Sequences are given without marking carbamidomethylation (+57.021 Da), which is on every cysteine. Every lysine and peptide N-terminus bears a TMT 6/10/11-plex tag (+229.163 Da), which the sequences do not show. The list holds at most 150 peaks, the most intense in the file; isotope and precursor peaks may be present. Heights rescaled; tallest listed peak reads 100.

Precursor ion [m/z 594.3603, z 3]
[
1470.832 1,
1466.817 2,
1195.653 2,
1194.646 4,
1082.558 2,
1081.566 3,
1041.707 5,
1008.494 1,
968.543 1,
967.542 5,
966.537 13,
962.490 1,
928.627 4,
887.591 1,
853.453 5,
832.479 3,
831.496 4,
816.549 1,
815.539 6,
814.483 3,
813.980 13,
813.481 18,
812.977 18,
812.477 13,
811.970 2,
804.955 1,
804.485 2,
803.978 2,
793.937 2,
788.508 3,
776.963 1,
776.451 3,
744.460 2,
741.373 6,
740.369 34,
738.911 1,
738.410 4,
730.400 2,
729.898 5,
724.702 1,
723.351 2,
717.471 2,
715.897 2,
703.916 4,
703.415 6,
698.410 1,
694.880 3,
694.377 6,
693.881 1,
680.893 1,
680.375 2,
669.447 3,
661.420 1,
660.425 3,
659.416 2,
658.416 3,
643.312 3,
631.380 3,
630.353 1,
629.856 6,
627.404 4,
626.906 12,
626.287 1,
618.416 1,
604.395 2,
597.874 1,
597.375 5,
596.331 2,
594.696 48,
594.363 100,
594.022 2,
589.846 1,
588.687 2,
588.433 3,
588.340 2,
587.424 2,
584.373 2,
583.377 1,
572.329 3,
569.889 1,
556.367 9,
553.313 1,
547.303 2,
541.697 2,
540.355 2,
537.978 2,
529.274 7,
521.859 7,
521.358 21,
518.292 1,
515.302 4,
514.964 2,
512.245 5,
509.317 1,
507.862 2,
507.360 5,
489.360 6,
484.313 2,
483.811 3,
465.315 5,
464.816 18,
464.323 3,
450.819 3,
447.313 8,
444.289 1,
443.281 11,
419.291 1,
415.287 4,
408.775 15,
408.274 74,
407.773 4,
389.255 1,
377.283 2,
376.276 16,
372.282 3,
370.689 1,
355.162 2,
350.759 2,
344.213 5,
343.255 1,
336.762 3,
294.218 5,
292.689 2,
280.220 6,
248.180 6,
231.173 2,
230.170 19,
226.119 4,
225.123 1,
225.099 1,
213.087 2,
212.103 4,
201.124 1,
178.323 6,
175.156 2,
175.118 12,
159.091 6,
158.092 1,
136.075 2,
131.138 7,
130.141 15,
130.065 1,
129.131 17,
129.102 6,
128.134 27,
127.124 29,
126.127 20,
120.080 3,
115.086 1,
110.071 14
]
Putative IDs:
1. KIDIIPNPQER [99%]
PTMs: only the fixed ones
Chemical formula: C74[13C]8H139N19[15N]2O22
Calculated mass: 1780.0613 Da
Precursor error: -1.2 ppm
Share of listed intensity explained: 62%
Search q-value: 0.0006
Neutral mass: 1780.059 Da
Cleavage: one end was not made by the enzyme
Stretches of unproven order: P8-E10
Annotated peaks: [(126.127, "reporter ion"), (127.124, "reporter ion"), (128.134, "reporter ion"), (129.131, "reporter ion"), (130.141, "reporter ion"), (131.138, "reporter ion"), (158.092, "y1-NH3"), (175.118, "y1"), (212.103, "internal-PN"), (226.119, "internal-PQ"), (230.170, "intact tag"), (231.173, "intact tag iso1"), (294.218, "b1 2+"), (350.759, "b2 2+"), (355.162, "internal-PQE"), (370.689, "y6 2+"), (408.274, "b3 2+"), (408.775, "b3 2+ iso1"), (464.816, "b4 2+"), (465.315, "b4 2+ iso1"), (512.245, "y4-NH3"), (521.358, "b5 2+"), (521.859, "b5 2+ iso1"), (529.274, "y4"), (569.889, "b6 2+"), (587.424, "b1"), (588.687, "parent-NH3 3+"), (594.363, "parent 3+"), (594.696, "parent 3+ iso1"), (626.287, "y5-NH3"), (626.906, "b7 2+"), (627.404, "b7 2+ iso1"), (643.312, "y5"), (740.369, "y6"), (741.373, "y6 iso1"), (803.978, "b10 2+"), (804.485, "b10 2+ iso1"), (815.539, "b3"), (816.549, "b3 iso1"), (853.453, "y7"), (928.627, "b4"), (966.537, "y8"), (967.542, "y8 iso1"), (968.543, "y8 iso2"), (1041.707, "b5"), (1081.566, "y9"), (1194.646, "y10"), (1195.653, "y10 iso1")]

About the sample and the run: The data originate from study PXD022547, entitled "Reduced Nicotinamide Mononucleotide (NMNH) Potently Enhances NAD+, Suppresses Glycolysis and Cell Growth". Biological source: Homo sapiens. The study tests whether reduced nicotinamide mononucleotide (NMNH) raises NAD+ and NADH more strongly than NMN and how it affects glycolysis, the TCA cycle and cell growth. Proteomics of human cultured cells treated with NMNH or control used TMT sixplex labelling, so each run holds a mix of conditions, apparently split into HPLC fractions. The sample: material: cultured cells. Protease: trypsin. The spectra come from Orbitrap Fusion Lumos, and fragmentation was by HCD.